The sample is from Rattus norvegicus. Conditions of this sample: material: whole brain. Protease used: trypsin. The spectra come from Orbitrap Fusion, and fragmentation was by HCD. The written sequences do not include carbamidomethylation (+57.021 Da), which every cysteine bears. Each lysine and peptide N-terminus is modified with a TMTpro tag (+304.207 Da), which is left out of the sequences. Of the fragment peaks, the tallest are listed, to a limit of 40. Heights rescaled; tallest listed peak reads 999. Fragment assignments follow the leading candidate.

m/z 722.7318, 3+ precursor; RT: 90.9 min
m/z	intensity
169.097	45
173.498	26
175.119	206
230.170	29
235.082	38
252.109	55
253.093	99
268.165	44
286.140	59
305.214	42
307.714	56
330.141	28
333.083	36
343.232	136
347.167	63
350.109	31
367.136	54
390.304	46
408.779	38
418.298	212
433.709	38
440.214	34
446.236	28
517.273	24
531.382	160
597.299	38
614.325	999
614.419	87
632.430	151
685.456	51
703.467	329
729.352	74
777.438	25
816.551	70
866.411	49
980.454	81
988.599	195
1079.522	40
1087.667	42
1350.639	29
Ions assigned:
614.325 → y6
703.467 → b4
418.298 → b1
175.119 → y1
988.599 → b7
531.382 → b2
632.430 → b3
253.093 → int HD
614.419 → b3-H2O
980.454 → y9
729.352 → y7
816.551 → b5
347.167 → y3
286.140 → int IGD
252.109 → int NH
367.136 → int NHD
685.456 → b4-H2O
866.411 → y8
390.304 → a1
169.097 → int PA
268.165 → int PAV
305.214 → intact tag
1087.667 → b8
1079.522 → y10
433.709 → y8^2
597.299 → y6-NH3
440.214 → int PAVGD
1350.639 → y13
330.141 → y3-NH3
446.236 → y4
517.273 → y5
Leading candidate: LITAIGDVVNHDPAVGDR (confident)
PTMs: only the fixed ones; Chemical formula: C88[13C]7H157N25[15N]2O30; Monoisotopic mass: 2165.1765 Da; Precursor mass error: -1.4 ppm; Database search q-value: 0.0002; Species: Rattus norvegicus; Neutral mass: 2165.174 Da; Order taken from the database: G6-D7, G16-D17